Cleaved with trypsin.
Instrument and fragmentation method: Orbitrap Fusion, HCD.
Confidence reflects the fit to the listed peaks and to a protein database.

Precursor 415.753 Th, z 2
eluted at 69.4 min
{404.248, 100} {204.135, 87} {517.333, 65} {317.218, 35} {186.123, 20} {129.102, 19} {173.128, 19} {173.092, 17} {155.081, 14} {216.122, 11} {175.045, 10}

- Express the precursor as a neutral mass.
  First m/z − 1.00728, then × 2: 829.491 Da.

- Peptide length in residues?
  Residues: 8.

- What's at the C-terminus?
  Residue: lysine (K).

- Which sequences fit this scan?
  EALLSIGK, probability 99%

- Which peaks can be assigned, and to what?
  404.248 y4, 204.135 y2, 517.333 y5, 317.218 y3, 186.123 y2-H2O, 129.102 y1-H2O, 173.092 a2

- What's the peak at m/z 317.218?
  That peak, m/z 317.218, is y3: the last 3 residues (IGK), charge 1+.

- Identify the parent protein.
  Protein FAM136A (FAM136A, Q96C01), residues 131 to 138.